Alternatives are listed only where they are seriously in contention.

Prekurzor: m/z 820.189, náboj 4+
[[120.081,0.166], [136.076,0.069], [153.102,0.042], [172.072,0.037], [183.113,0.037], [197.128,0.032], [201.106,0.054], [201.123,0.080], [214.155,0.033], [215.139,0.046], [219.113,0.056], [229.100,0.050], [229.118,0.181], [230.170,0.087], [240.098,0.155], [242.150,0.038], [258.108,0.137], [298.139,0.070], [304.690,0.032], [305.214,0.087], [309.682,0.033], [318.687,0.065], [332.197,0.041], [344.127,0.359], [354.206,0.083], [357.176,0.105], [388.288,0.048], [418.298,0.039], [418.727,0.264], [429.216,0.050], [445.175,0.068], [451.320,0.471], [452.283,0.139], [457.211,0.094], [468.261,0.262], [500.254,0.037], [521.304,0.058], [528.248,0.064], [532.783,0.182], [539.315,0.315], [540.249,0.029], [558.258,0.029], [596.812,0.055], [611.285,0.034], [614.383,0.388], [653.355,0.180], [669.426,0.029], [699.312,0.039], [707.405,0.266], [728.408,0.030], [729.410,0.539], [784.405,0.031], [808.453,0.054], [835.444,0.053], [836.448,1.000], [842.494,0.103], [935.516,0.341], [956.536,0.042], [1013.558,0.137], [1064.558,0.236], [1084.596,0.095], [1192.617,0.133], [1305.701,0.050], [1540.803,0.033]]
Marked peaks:
b5: 836.45
y3: 729.41
y1: 451.32
y2: 614.38
internal PMD: 344.13
b6: 935.52
b2: 539.32
b4: 707.41
b7: 1064.56
internal EV: 229.12
immonium F: 120.08
internal EQ-H2O: 240.10
b1: 452.28
internal EQ: 258.11
y6: 1013.56
b8: 1192.62
internal VEQ: 357.18
y4: 842.49
y7: 1084.60
internal PMDL: 457.21
intact tag: 305.21
internal EV-CO: 201.12
internal PAE: 298.14
immonium Y: 136.08
internal TPMD: 445.18
internal PMDLA: 528.25
b2-H2O: 521.30
internal FA: 219.11
a5: 808.45
internal PM-CO: 201.11
b9: 1305.70
internal PM: 229.10
internal LT: 215.14
y5: 956.54
internal LFA: 332.20
internal QL: 242.15
internal GN: 172.07
y11: 1540.80
internal QL-CO: 214.16
internal LT-H2O: 197.13
Proposed sequence: [TMTpro]-FSPAEVEQLFALTPMDLAGNIDYK[TMTpro], probability 0.99
Chemical formula: C138[13C]14H235N29[15N]4O44S
Calculated monoisotopic mass: 3276.7237 Da
Cleavages seen: 16 of 23
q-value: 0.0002
Protein: Myosin regulatory light chain 2, atrial isoform (Myl7, Q9QVP4)
Species: Mus musculus
Order not fixed by the main ion series: P3-A4, F10-T13, P14-L17

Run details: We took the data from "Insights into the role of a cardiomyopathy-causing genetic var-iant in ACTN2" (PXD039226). Taxonomy: Mus musculus. Sample conditions: strain: C57BL/6J; material: embryonic heart ventricle; time: embryonic day 15.5; multiplexed genotypes: wild type and homozygous Actn2 p.Met228Thr (6 each). Enzyme: trypsin. Run on Q Exactive HF.